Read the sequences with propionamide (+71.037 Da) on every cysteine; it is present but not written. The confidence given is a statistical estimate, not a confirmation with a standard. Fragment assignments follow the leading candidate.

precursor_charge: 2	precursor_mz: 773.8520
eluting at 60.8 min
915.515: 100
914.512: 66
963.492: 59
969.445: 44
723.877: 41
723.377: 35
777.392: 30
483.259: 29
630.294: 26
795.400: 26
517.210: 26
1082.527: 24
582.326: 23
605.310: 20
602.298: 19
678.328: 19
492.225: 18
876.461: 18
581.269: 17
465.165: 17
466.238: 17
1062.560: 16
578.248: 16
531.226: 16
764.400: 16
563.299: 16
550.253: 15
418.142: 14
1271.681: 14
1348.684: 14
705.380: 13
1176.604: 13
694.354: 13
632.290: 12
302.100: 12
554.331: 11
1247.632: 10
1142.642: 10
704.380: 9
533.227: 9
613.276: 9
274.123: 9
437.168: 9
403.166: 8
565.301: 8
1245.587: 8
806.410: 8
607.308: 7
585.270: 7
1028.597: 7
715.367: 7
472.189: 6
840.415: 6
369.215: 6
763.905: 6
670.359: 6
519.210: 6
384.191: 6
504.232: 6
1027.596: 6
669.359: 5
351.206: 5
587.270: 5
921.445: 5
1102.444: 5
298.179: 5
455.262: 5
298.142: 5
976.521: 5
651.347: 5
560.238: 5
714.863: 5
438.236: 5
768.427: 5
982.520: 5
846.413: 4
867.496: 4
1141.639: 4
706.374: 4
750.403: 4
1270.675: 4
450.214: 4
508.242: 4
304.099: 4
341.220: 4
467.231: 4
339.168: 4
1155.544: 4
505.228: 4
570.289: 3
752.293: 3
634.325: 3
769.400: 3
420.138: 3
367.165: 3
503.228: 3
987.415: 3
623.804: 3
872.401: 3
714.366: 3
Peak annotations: 466.238 = y3, 581.269 = y4, 694.354 = y5, 795.400 = y6, 969.445 = y7, 1082.527 = y8, 1245.587 = y9, 302.100 = b3, 465.165 = b4, 578.248 = b5, 752.293 = b6, 777.392 = y6-H2O, 560.238 = b5-H2O, 437.168 = a4, 550.253 = a5
Ranking:
#1 N(+0.98)GEYLCTLDYQR (almost certain)
Mods: deamidation on N1 | Calculated mass: 1545.6770 Da | Share of listed intensity explained: 21% | Organism: Homo sapiens

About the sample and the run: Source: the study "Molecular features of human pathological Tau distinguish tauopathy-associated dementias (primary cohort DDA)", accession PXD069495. The specimen is from Homo sapiens. Recorded for this sample: material: cerebral cortex; clinical group: Alzheimer disease; extract: sarkosyl-insoluble fraction. The digesting enzyme was trypsin. Instrument used: timsTOF Pro.